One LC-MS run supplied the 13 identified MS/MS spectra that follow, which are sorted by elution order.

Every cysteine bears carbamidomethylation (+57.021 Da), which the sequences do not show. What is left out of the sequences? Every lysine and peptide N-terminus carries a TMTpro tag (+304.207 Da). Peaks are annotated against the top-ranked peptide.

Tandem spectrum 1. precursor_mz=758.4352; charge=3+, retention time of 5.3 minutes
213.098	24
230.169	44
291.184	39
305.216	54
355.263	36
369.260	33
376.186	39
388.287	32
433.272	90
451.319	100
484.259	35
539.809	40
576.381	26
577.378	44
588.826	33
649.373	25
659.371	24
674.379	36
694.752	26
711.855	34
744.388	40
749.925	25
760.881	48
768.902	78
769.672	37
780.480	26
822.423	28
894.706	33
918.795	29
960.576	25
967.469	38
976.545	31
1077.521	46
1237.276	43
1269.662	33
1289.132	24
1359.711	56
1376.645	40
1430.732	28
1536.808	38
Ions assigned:
305.216	cleaved tag
369.260	b1^2
451.319	y1
711.855	y10-17^2
768.902	y11^2
780.480	y4
1536.808	y11
Call: KPPGENDFDTIK, 90%

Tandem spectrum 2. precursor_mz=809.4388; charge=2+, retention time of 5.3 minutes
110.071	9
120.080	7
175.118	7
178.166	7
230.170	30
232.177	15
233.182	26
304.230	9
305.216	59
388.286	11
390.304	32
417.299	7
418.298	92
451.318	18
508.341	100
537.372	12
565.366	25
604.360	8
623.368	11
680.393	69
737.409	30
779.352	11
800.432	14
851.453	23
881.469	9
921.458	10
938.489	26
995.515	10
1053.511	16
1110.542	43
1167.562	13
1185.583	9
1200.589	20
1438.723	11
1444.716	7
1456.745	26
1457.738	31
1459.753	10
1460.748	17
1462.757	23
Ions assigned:
120.080	imm F
305.216	cleaved tag
390.304	a1
418.298	b1
451.318	y1
508.341	y2
537.372	a2
565.366	b2
623.368	y3
680.393	b3
737.409	y4
800.432	parent-18^2
851.453	y5
881.469	b5
921.458	y6-17
938.489	y6
995.515	b6
1053.511	y7
1110.542	b7
1167.562	b8
1200.589	y8
Call: LFDSNNDGK, 99%

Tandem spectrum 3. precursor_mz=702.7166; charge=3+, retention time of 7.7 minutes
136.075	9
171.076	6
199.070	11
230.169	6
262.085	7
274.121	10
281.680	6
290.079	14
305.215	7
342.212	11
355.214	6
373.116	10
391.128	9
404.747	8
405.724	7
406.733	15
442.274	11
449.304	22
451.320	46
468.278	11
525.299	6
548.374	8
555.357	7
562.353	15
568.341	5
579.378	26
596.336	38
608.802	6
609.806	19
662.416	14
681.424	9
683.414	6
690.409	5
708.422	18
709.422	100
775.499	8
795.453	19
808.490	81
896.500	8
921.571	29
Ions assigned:
136.075	imm Y
262.085	internal CE-28
274.121	internal IC
281.680	y2-17^2
290.079	internal CE
305.215	cleaved tag
373.116	internal CET-18
391.128	internal CET
451.320	y1
468.278	b1
525.299	b2
562.353	y2-17
568.341	a3
579.378	y2
596.336	b3
681.424	a4
690.409	y3-18
708.422	y3
709.422	b4
795.453	y4
808.490	b5
896.500	y5
921.571	b6
Call: YGALVICETSEQK, 99%

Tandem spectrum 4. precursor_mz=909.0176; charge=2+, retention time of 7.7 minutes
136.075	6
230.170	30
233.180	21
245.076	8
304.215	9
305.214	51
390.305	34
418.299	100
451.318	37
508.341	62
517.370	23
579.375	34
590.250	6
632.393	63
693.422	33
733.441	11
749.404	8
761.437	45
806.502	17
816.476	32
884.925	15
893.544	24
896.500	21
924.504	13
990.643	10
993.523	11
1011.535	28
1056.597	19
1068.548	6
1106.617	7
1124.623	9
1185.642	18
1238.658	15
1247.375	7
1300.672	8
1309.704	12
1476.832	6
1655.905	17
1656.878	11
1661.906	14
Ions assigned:
136.075	imm Y
245.076	internal DE
305.214	cleaved tag
390.305	a1
418.299	b1
451.318	y1
508.341	y2
517.370	b2
579.375	y3
632.393	b3
693.422	y4
733.441	a4
761.437	b4
806.502	y5
893.544	y6
896.500	a5
924.504	b5
993.523	b6-18
1011.535	b6
1056.597	y7
1106.617	b7-18
1124.623	b7
1185.642	y8
1238.658	b8
1300.672	y9
1309.704	b9
Call: LVDEYSLNAGK, 99%

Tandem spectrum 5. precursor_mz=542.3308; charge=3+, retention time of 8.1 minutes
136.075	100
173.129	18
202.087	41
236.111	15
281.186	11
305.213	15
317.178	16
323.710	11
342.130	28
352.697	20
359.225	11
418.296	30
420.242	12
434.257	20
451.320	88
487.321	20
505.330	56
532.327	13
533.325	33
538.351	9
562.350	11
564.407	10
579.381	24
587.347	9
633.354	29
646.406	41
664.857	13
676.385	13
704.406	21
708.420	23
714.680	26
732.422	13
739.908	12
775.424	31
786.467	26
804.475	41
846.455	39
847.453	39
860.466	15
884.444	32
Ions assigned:
305.213	cleaved tag
434.257	b1
451.320	y1
505.330	a2
533.325	b2
562.350	y2-17
579.381	y2
646.406	b3
708.420	y3
786.467	b5-18
804.475	b5
Call: EVLASLEQK, 99%

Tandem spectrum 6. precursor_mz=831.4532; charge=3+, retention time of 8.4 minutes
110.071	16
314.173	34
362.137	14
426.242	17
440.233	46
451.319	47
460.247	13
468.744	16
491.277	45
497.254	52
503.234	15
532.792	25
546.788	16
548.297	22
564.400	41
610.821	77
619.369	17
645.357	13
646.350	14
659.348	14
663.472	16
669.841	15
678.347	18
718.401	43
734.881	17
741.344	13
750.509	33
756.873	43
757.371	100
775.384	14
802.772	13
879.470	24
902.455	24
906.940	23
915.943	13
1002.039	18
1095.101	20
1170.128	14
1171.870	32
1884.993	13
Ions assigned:
110.071	imm H
440.233	b6^2
451.319	y1
468.744	b7^2
491.277	b2
497.254	b8^2
546.788	b9^2
548.297	b3
564.400	y2
610.821	b10^2
645.357	b4
663.472	y3
750.509	y4
756.873	b12^2
879.470	b6
906.940	b15-17^2
Call: ADGPPHGGVQYEMVSVLK, 99%

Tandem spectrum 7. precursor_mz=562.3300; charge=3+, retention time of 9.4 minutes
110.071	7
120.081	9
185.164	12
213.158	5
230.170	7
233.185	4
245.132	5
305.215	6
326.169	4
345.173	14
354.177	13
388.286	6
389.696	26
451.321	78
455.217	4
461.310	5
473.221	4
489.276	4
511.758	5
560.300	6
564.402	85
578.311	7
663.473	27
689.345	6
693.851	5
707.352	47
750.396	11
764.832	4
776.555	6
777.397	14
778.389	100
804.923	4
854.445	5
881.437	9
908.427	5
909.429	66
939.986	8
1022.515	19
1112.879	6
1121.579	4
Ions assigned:
185.164	internal LV-28
213.158	internal LV
245.132	internal ML
305.215	cleaved tag
451.321	y1
560.300	b3-18
564.402	y2
578.311	b3
663.473	y3
689.345	b4-18
707.352	b4
750.396	a5
776.555	y4
778.389	b5
881.437	a6
909.429	b6
1022.515	b7
1121.579	b8
Call: DGTEAMLVLK, 99%

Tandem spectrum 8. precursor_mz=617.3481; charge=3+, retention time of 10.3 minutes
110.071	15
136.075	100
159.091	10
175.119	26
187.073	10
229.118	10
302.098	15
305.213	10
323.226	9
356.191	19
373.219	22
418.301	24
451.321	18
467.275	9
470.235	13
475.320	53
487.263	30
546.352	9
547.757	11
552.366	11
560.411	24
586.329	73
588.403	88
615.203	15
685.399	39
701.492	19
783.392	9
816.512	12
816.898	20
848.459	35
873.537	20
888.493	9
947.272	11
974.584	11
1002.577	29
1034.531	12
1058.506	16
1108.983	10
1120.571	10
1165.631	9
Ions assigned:
136.075	imm Y
175.119	y1
187.073	internal GE
229.118	internal ID
302.098	internal DGE
305.213	cleaved tag
356.191	y3-17
373.219	y3
418.301	b1
470.235	y4-17
475.320	b2
487.263	y4
560.411	a3
586.329	y5
588.403	b3
685.399	y6
701.492	b4
816.512	b5
848.459	y7
873.537	b6
974.584	a7
1002.577	b7
1034.531	y9
1165.631	b8
Call: IGIIDGEYVVNPTR, 99%

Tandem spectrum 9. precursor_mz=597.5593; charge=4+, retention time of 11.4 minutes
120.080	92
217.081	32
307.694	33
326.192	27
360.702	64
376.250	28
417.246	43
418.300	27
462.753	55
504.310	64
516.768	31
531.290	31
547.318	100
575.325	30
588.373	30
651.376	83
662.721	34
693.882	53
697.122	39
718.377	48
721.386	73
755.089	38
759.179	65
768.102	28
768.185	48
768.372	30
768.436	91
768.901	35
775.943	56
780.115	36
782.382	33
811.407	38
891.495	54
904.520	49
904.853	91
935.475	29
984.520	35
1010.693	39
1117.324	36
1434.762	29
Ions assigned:
120.080	imm F
376.250	b1
504.310	b3
547.318	y5
651.376	b4
721.386	y7
811.407	b5
Call: AGAFCLSEDAGLGISSTASLR, 90%

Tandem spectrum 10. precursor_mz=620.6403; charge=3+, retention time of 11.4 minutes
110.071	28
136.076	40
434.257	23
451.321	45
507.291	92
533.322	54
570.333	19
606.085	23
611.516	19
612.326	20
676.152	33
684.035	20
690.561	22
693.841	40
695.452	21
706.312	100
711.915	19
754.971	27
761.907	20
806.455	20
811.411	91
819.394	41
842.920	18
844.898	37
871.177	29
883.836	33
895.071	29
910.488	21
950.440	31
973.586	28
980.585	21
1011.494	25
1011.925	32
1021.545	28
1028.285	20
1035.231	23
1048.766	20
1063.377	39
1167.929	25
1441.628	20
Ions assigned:
136.076	imm Y
434.257	b1
533.322	b2
706.312	y5
811.411	b4
819.394	y6
910.488	b5
950.440	y7
Call: EVYDVMLGCWQR, 99%

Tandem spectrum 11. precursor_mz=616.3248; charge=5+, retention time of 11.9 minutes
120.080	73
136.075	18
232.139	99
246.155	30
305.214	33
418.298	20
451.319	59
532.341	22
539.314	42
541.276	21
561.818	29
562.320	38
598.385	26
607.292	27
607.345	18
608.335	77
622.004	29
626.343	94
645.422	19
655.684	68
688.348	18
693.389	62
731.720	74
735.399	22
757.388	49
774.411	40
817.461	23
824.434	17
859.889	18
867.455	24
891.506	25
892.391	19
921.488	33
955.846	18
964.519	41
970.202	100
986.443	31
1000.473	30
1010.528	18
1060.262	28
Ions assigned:
120.080	imm F
232.139	y2
305.214	cleaved tag
539.314	b2
561.818	y10^2
562.320	y10^2+i
608.335	b3-18
622.004	y16^3
626.343	b3
655.684	y17^3
693.389	y18^3
731.720	y19^3
757.388	b4
774.411	y20^3
824.434	y7-17
867.455	y15-17^2
921.488	y8-17
1000.473	b6
Call: SFSMQDLTLIRDEDALPLQRPDGR, 90%

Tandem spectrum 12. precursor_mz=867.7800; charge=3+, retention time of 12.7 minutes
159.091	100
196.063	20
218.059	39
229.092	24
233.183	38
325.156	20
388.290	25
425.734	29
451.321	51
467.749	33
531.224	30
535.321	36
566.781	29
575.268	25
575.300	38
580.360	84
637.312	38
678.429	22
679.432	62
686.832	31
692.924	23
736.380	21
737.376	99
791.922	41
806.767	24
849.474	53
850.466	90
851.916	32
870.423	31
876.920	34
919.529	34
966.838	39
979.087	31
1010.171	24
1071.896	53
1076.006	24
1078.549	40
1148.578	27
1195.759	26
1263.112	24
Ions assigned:
159.091	imm W
451.321	y1
531.224	internal CLEQ
535.321	b2
580.360	y2
679.432	y3
737.376	b4
850.466	b5
1078.549	b7
Call: MVSDINNAWGCLEQVEK, 90%

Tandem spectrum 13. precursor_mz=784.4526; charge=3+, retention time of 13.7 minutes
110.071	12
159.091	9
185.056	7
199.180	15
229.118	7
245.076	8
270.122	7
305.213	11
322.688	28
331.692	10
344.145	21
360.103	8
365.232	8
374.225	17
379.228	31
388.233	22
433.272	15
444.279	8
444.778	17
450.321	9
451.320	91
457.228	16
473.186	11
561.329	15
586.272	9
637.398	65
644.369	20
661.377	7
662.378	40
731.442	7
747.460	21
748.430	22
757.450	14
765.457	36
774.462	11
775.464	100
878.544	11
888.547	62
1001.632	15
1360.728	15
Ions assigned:
159.091	imm W
229.118	internal LD
245.076	internal DE
305.213	cleaved tag
344.145	internal LDD
360.103	internal DDE
433.272	b1
451.320	y1
457.228	internal ILDD
473.186	internal LDDE
561.329	b2
637.398	y2
644.369	b3-18
662.378	b3
748.430	y3-17
757.450	b4-18
765.457	y3
775.464	b4
878.544	y4
888.547	b5
1001.632	b6
1360.728	b9
Call: QQTIILDDELIQWK, 99%

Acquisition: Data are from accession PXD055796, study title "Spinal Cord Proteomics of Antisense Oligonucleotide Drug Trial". Origin (species): Homo sapiens. Conditions of this sample: run type: fraction series; material: spinal cord tissue; extract: high-pH reversed-phase peptide fraction; fraction: 86. Enzymatic digestion was performed using trypsin. Which instrument and fragmentation? Orbitrap Astral and HCD.